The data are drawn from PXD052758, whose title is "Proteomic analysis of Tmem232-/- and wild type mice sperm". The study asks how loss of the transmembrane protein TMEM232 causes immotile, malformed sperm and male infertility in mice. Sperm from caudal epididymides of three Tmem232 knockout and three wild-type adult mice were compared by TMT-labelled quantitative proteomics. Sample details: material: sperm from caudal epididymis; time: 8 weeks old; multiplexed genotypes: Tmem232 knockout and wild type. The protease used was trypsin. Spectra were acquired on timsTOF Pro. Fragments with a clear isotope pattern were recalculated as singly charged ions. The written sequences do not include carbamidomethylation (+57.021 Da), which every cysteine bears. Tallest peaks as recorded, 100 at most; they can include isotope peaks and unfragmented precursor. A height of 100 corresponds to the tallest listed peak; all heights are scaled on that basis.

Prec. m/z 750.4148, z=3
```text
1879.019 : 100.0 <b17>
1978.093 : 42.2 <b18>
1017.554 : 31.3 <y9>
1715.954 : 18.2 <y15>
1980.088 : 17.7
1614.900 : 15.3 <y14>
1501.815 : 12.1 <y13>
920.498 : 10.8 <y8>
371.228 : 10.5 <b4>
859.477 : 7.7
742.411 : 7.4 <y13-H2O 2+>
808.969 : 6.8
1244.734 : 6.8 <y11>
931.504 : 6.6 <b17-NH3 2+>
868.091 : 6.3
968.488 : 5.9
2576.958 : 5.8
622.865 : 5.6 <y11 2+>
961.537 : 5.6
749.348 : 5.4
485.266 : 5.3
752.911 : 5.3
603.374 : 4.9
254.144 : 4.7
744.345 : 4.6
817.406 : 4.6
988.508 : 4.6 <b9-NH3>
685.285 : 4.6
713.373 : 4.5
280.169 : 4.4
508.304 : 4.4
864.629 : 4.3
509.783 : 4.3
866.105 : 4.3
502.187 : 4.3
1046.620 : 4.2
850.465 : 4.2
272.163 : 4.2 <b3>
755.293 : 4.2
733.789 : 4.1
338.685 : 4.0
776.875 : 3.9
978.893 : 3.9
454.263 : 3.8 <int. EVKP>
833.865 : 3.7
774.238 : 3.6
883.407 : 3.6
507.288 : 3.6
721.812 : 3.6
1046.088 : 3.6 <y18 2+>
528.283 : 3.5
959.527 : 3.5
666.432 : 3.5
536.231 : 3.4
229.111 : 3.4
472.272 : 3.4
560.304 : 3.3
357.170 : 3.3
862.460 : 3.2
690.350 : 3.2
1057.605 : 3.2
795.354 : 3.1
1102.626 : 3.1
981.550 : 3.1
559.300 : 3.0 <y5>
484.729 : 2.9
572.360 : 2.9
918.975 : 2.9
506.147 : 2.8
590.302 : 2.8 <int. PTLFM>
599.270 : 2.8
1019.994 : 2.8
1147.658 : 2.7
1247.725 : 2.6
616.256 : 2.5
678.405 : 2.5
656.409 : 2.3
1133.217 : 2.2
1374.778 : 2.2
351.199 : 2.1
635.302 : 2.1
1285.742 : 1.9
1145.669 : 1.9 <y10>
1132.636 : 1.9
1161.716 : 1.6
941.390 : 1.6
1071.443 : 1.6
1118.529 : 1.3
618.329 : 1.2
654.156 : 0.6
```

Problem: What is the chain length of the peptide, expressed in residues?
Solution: A total of 20 residues.

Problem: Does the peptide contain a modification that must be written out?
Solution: No reportable modification.

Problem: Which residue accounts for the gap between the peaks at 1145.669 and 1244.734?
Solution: With a residue mass of 99.068, valine (V) matches the gap of 99.065.

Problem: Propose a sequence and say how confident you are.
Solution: GTLVYTLQEVKPTLFMGVPR (99%)

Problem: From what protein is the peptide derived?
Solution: Long-chain-fatty-acid--CoA ligase ACSBG2 (Acsbg2, Q2XU92), residues 303 to 322.

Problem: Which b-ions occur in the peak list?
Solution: b3, b4, b17 and b18.

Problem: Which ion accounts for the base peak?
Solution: The peak at m/z 1879.019 is assigned to b17, which represents the first 17 residues (GTLVYTLQEVKPTLFMG), charge 1+.

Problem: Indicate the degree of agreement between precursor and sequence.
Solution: Error in ppm: -2.8 (calculated m/z 750.4169).